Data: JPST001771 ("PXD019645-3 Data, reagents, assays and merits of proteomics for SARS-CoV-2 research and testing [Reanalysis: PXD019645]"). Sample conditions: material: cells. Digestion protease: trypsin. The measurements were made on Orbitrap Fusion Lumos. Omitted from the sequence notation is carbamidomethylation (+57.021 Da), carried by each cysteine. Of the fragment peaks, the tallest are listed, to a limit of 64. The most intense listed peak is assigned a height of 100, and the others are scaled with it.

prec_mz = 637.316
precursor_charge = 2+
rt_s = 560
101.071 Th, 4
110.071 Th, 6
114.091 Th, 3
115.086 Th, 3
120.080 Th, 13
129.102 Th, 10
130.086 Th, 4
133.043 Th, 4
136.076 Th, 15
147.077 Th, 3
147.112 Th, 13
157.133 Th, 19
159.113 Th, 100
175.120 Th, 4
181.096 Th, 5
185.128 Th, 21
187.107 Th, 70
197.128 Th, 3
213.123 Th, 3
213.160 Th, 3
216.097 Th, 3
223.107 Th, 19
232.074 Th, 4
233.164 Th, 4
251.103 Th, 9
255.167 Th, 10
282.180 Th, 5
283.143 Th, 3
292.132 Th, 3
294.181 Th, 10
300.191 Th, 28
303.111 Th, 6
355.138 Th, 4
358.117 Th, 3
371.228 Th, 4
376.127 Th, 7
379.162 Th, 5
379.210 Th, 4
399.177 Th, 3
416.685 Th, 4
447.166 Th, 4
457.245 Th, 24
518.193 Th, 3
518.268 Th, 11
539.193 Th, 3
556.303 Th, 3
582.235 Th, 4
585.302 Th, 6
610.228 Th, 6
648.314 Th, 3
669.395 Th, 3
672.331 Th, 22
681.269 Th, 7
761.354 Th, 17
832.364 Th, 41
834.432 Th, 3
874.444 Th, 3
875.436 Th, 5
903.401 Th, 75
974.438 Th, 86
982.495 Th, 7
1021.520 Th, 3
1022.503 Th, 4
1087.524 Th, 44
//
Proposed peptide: SVLAACSQYFK
Probability: 0.99
Other possibilities: none in contention
Formula: C57H88N14O17S
Explained intensity: 80%
Backbone bonds with an ion: 9 of 10
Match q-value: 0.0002
Precursor neutral mass: 1272.617 Da
Order not shown by the fragments: S1-V2
Annotated peaks: 147.112 = y1 +K, 294.181 = y2 +F, 457.245 = y3 +Y, 585.302 = y4 +Q, 672.331 = y5 +S, 832.364 = y6 +C, 416.685 = y6²⁺, 903.401 = y7 +A, 974.438 = y8 +A, 1087.524 = y9 +L, 187.107 = b2 +SV, 300.191 = b3 +L, 371.228 = b4 +A, 129.102 = y1-H2O, 130.086 = y1-NH3, 282.180 = b3-H2O, 159.113 = a2, 157.133 = internal LA-CO, 185.128 = internal LA, 213.160 = internal VL, 216.097 = internal SQ, 232.074 = internal AC, 303.111 = internal AAC, 358.117 = internal CSQ-H2O, 376.127 = internal CSQ, 379.162 = internal SQY, 447.166 = internal ACSQ, 539.193 = internal CSQY, 101.071 = imm Q, 120.080 = imm F, 133.043 = imm C(cam), 136.076 = imm Y